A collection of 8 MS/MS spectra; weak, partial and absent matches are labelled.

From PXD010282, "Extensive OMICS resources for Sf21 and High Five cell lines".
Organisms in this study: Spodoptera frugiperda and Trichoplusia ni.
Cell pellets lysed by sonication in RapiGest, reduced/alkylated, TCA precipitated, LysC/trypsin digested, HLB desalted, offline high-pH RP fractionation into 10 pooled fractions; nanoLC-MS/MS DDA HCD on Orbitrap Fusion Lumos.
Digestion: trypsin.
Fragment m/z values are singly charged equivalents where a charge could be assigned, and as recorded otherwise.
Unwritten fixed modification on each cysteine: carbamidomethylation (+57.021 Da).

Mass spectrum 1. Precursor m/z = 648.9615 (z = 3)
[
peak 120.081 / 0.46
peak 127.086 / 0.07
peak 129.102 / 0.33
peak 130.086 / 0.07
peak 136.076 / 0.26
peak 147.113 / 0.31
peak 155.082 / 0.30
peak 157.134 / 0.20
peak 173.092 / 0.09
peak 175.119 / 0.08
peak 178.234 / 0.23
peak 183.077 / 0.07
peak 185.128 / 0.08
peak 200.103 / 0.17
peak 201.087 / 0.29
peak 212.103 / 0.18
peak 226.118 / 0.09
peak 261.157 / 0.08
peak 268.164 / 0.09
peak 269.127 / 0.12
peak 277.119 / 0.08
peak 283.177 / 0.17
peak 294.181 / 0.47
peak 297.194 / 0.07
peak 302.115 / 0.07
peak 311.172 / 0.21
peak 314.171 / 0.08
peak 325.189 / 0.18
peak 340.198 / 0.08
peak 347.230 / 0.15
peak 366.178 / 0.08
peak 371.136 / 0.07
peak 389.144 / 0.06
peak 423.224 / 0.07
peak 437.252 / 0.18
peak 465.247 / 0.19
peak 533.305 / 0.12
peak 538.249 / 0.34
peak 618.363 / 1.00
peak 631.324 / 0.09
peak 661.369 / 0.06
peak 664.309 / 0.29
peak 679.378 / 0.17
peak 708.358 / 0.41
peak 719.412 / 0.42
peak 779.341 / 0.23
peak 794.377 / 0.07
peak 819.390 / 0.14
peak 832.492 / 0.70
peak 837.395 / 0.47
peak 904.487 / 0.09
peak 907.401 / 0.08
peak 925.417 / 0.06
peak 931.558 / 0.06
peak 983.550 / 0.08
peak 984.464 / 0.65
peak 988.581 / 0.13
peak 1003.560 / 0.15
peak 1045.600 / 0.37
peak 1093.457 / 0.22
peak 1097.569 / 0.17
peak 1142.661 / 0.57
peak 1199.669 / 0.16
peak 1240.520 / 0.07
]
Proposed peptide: AISSAQFFGEQDSSWER (confidence 0.90)
Explained peaks:
mz,ion
120.081,F immonium
157.134,a2
175.119,y1
185.128,b2
664.309,y5
779.341,y6
907.401,y7
1093.457,y9
1240.520,y10

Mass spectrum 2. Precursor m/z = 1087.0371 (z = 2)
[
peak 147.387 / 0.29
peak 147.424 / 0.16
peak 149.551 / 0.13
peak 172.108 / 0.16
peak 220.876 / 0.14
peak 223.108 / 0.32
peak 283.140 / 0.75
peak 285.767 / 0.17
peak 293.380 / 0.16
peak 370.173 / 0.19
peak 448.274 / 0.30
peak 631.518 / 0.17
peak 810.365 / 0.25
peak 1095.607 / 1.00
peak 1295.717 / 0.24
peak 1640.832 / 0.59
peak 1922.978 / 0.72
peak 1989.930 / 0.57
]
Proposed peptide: SYPGQSEESIFSNVSITTVK (confidence 0.90)
Explained peaks:
mz,ion
223.108,a2
283.140,int. PGQ
370.173,int. PGQS
448.274,y4
1095.607,y10
1295.717,y12
1640.832,y15
1922.978,y18

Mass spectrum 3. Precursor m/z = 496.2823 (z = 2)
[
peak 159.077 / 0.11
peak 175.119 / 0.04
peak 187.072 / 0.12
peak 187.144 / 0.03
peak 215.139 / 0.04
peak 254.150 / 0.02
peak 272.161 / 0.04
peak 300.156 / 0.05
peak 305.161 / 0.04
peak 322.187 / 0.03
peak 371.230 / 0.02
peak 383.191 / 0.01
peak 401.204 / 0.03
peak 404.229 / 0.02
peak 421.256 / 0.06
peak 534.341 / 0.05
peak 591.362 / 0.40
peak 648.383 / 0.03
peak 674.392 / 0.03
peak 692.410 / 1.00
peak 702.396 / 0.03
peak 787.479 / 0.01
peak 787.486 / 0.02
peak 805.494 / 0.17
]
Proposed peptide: DAITGLVFR (confidence 0.99)
Explained peaks:
mz,ion
159.077,a2
175.119,y1
187.072,b2
187.144,int. IT-CO
215.139,int. IT
272.161,a3
300.156,b3
305.161,y2-NH3
322.187,y2
371.230,int. TGLV
383.191,b4-H2O
401.204,b4
404.229,y3-NH3
421.256,y3
534.341,y4
591.362,y5
692.410,y6
787.479,y7-H2O
805.494,y7

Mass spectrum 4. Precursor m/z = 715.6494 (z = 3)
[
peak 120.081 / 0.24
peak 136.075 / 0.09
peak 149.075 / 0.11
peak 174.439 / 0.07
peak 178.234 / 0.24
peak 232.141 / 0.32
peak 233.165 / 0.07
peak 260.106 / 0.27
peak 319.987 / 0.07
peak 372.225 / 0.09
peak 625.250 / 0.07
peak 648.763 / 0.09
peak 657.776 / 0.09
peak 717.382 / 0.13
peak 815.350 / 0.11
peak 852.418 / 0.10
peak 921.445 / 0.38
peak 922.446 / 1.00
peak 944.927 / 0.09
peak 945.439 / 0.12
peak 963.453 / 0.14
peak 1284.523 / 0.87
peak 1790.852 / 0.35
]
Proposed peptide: MQFICEMFHPNIYSDGR (confidence 0.60)
Explained peaks:
mz,ion
120.081,F immonium
136.075,Y immonium
232.141,y2
260.106,b2
921.445,y8

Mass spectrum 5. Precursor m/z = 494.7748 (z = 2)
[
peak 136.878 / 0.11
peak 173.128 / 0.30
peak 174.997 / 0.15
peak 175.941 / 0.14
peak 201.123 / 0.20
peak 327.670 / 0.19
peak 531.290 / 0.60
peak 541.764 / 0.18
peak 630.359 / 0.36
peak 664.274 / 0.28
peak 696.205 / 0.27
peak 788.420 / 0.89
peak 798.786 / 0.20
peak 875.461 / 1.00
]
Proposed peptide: ISSAVNGNVK (confidence 0.90)
Explained peaks:
mz,ion
173.128,a2
201.123,b2
531.290,y5
630.359,y6
875.461,y9

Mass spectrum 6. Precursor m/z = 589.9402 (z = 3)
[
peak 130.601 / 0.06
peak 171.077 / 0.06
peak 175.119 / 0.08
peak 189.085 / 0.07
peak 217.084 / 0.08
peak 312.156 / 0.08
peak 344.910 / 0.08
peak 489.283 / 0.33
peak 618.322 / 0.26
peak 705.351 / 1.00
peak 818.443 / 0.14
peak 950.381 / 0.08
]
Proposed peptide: LSEMSASDELSESQVR (confidence 0.90)
Explained peaks:
mz,ion
175.119,y1
217.084,int. SE
312.156,b3-H2O
489.283,y4
618.322,y5
705.351,y6
818.443,y7
950.381,b9

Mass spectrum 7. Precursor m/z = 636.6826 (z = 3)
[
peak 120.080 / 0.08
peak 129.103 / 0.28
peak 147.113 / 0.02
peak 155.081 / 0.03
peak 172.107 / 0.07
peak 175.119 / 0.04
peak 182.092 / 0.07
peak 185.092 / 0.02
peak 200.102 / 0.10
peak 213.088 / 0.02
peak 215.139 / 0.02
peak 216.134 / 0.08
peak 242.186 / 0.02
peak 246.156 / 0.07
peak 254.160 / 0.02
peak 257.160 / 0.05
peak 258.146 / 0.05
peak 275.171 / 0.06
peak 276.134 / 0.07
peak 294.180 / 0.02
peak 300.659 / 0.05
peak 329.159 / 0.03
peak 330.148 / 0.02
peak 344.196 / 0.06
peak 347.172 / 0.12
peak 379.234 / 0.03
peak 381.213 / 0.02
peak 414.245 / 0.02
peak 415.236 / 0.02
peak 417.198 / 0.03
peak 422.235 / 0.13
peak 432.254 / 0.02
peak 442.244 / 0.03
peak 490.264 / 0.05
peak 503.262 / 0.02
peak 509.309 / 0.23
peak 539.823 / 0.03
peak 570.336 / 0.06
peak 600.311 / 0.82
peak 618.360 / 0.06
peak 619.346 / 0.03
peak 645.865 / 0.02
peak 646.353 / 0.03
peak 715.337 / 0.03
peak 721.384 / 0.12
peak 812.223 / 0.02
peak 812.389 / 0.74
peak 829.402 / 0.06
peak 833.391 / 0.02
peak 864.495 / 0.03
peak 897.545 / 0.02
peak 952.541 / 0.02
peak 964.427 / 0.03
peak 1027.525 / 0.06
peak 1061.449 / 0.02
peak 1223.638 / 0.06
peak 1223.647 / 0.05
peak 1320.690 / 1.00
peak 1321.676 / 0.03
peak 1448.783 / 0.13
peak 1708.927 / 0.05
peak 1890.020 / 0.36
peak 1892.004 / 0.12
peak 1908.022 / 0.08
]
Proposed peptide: QAFLKPPVSKPDPQEAR (confidence 0.99)
Explained peaks:
mz,ion
120.080,F immonium
172.107,a2
175.119,y1
182.092,b2-H2O
185.092,int. PD-CO
200.102,b2
213.088,int. PD
216.134,int. SK
242.186,int. LK
246.156,y2
294.180,int. PPV
300.659,y5++
329.159,b3-H2O
330.148,b3-NH3
347.172,b3
381.213,int. PPVS
442.244,b4-H2O
503.262,y4
509.309,int. PPVSK
539.823,b10-H2O++
570.336,b5-H2O
600.311,y5
645.865,b12-H2O++
646.353,b12-NH3++
715.337,y6
812.389,y7
864.495,b8-NH3
1027.525,y9
1223.638,y11
1320.690,y12
1448.783,y13
1708.927,y15
1908.022,precursor

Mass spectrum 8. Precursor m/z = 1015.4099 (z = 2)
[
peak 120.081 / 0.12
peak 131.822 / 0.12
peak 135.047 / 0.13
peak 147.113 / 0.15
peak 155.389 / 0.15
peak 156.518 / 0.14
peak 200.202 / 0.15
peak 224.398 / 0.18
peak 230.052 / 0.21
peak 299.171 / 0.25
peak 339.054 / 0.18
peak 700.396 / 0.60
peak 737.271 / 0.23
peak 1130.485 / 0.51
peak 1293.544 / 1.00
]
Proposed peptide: DSQENYYNMDFDDVFK (confidence 0.60)
Explained peaks:
mz,ion
120.081,F immonium
147.113,y1
737.271,b6
1130.485,y9
1293.544,y10